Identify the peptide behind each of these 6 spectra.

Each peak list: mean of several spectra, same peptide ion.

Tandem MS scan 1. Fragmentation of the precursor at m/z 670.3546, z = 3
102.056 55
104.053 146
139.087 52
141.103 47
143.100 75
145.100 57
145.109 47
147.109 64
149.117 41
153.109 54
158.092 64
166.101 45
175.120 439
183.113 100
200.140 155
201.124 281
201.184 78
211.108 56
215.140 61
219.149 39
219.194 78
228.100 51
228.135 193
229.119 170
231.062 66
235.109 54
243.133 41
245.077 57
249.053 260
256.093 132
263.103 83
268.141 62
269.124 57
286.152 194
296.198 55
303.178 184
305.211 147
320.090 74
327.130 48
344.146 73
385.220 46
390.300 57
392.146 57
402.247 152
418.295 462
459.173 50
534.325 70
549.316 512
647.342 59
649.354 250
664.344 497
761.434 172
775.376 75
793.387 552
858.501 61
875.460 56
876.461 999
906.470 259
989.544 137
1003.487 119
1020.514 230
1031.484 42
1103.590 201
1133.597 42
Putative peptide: (+304.21)-IDDIDLNLEDFVQR (high)
Mods: an iTRAQ 8-plex tag on the N-terminus
Molecular formula: C81[13C]7H141N22[15N]O30
Calculated monoisotopic mass: 2008.0420 Da
Protein match: Methionine--tRNA ligase (metG, P00959)
Residues: 368-381
Species: Escherichia coli
Matched peaks:
y1: 175.120
y2: 303.178
y3: 402.247
y4: 549.316
y5: 664.344
y6: 793.387
y7: 906.470
y8: 1020.514
y9: 1133.597
b1: 418.295
b4: 761.434
b5: 876.461
b6: 989.544
b7: 1103.590
y1-NH3: 158.092
y2-NH3: 286.152
y3-NH3: 385.220
y6-H2O: 775.376
y8-NH3: 1003.487
a1: 390.300
LN-CO internal: 200.140
DI-CO internal: 201.124
LE-CO internal: 215.140
LN internal: 228.135
DI internal: 229.119
DD internal: 231.062
DF-CO internal: 235.109
LE internal: 243.133
ED internal: 245.077
DF internal: 263.103
DDI internal: 344.146
EDF internal: 392.146
DDID internal: 459.173
imm(E): 102.056
cleaved tag: 305.211

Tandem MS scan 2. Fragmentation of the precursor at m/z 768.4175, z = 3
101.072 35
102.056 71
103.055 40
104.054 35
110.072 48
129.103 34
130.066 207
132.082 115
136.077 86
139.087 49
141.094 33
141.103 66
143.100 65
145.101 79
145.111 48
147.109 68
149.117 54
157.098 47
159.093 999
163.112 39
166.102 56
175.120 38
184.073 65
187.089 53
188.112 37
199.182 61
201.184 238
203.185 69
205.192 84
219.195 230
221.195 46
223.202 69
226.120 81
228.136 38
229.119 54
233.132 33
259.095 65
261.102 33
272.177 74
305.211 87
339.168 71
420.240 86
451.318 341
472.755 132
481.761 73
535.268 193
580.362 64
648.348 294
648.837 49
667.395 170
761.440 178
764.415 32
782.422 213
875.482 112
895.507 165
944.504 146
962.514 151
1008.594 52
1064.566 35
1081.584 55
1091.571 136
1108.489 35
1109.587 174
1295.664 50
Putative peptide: (+304.21)-DDLLNSFWLLDSEK(+304.21) (high)
Mods: an iTRAQ 8-plex tag on the N-terminus and an iTRAQ 8-plex tag on K14
Molecular formula: C91[13C]14H163N23[15N]2O32
Calculated monoisotopic mass: 2302.2306 Da
Protein match: Autonomous glycyl radical cofactor (grcA, P68066)
Residues: 13-26
Species: Escherichia coli
Matched peaks:
y1: 451.318
y2: 580.362
y3: 667.395
y4: 782.422
y5: 895.507
y6: 1008.594
b1: 420.240
b2: 535.268
b3: 648.348
b4: 761.440
b5: 875.482
b6: 962.514
b7: 1109.587
b8: 1295.664
y4-H2O: 764.415
b6-H2O: 944.504
b7-H2O: 1091.571
a7: 1081.584
LN internal: 228.136
DL internal: 229.119
imm(E): 102.056
imm(W): 159.093
cleaved tag: 305.211

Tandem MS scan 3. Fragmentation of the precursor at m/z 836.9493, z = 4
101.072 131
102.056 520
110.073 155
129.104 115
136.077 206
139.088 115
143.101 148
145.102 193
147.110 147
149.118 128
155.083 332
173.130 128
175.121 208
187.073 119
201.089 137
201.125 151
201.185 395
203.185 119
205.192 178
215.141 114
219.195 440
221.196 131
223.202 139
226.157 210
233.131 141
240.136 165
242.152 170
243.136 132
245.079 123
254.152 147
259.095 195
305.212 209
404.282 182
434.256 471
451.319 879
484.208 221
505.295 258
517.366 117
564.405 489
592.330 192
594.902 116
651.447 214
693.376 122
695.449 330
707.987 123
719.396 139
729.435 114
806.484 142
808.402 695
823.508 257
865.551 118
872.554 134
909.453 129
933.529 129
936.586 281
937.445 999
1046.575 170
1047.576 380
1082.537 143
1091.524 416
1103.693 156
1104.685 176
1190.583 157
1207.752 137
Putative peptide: (+304.21)-EASTDEPGVN(+0.98)DLFTVGTVASILQMLK(+304.21) (high)
Mods: an iTRAQ 8-plex tag on the N-terminus, deamidation on N10 and an iTRAQ 8-plex tag on K26
Molecular formula: C133[13C]14H242N34[15N]2O49S
Calculated monoisotopic mass: 3343.7682 Da
Protein match: Lon protease (lon, P0A9M0)
Residues: 57-82
Species: Escherichia coli
Matched peaks:
y1: 451.319
y2: 564.405
y3: 695.449
y4: 823.508
y5: 936.586
y8: 1207.752
b1: 434.256
b2: 505.295
b3: 592.330
b4: 693.376
b5: 808.402
b6: 937.445
b8: 1091.524
b9: 1190.583
y4-NH3: 806.484
a6: 909.453
PG internal: 155.083
TV-CO internal: 173.130
TV internal: 201.125
LQ internal: 242.152
DE internal: 245.079
PGV internal: 254.152
PGVN(+0.98)D internal: 484.208
imm(Q): 101.072
imm(E): 102.056
cleaved tag: 305.212

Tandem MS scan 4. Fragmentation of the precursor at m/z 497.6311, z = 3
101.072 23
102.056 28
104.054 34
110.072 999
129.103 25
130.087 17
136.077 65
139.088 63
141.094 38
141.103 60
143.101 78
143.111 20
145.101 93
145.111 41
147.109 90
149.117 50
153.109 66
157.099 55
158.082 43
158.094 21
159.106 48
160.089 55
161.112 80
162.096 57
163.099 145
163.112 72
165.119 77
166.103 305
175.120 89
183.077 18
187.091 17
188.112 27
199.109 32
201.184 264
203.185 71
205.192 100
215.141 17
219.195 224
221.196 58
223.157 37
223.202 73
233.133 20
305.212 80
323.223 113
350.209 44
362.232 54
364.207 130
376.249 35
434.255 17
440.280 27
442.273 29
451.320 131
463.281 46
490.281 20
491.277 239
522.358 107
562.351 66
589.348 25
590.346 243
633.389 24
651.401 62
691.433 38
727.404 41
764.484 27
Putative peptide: (+304.21)-GEVHIEAK(+304.21) (high)
Mods: an iTRAQ 8-plex tag on the N-terminus and an iTRAQ 8-plex tag on K8
Molecular formula: C52[13C]14H111N17[15N]2O19
Calculated monoisotopic mass: 1489.8714 Da
Protein match: Dimethyl sulfoxide reductase DmsA (dmsA, P18775)
Residues: 749-756
Species: Escherichia coli
Matched peaks:
y1: 451.320
y2: 522.358
y3: 651.401
y4: 764.484
b1: 362.232
b2: 491.277
b3: 590.346
b4: 727.404
b4++: 364.207
y3-H2O: 633.389
y5-H2O++: 442.273
a2: 463.281
a3: 562.351
imm(E): 102.056
imm(H): 110.072
cleaved tag: 305.212

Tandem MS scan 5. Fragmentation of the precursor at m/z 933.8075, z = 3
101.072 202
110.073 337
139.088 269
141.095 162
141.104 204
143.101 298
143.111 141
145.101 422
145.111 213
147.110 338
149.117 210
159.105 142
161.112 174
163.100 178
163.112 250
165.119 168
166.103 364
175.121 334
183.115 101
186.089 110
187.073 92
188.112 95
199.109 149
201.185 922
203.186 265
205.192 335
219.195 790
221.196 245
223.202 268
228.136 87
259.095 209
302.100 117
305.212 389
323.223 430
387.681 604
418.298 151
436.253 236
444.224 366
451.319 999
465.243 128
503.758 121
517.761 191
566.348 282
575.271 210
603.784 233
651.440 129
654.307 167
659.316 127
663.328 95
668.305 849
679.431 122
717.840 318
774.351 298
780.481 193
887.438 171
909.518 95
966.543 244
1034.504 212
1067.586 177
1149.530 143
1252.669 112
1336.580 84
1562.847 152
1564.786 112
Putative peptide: (+304.21)-C(+57.02)GHDLFDGEVINATGETLDK(+304.21) (high)
Mods: an iTRAQ 8-plex tag on the N-terminus, carbamidomethylation on C1 and an iTRAQ 8-plex tag on K20
Molecular formula: C106[13C]14H191N31[15N]2O41S
Calculated monoisotopic mass: 2798.4006 Da
Protein match: Thioredoxin 2 (trxC, P0AGG4)
Residues: 28-47
Species: Escherichia coli
Matched peaks:
y1: 451.319
y2: 566.348
y3: 679.431
y4: 780.481
y5: 909.518
y6: 966.543
y7: 1067.586
y9: 1252.669
b1: 465.243
b3: 659.316
b4: 774.351
b4++: 387.681
b5: 887.438
b5++: 444.224
b6: 1034.504
b6++: 517.761
b7: 1149.530
b7++: 575.271
b8++: 603.784
b9++: 668.305
b10++: 717.840
DGE internal: 302.100
imm(H): 110.073
cleaved tag: 305.212

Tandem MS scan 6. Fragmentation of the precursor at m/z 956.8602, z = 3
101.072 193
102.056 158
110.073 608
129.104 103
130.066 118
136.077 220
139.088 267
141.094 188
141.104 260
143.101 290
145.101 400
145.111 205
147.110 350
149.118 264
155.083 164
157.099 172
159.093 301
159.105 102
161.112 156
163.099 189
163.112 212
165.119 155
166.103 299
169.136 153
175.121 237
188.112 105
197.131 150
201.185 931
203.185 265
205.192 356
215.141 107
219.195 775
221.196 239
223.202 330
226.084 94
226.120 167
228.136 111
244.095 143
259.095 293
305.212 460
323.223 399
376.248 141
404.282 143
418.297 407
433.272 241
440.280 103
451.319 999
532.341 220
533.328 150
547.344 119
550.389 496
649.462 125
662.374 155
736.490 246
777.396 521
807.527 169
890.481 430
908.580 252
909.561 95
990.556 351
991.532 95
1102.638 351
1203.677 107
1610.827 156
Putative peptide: (+304.21)-IEDDIVITETGNENLTASVVK(+304.21) (high)
Mods: an iTRAQ 8-plex tag on the N-terminus and an iTRAQ 8-plex tag on K21
Molecular formula: C110[13C]14H210N30[15N]2O44
Calculated monoisotopic mass: 2867.5589 Da
Protein match: Xaa-Pro aminopeptidase (pepP, P15034)
Residues: 406-426
Species: Escherichia coli
Matched peaks:
y1: 451.319
y2: 550.389
y3: 649.462
y4: 736.490
y5: 807.527
y6: 908.580
b1: 418.297
b2: 547.344
b3: 662.374
b4: 777.396
b5: 890.481
b7: 1102.638
b8: 1203.677
imm(E): 102.056
cleaved tag: 305.212

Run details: Species of origin: Escherichia coli. Precursor fragmentation: HCD.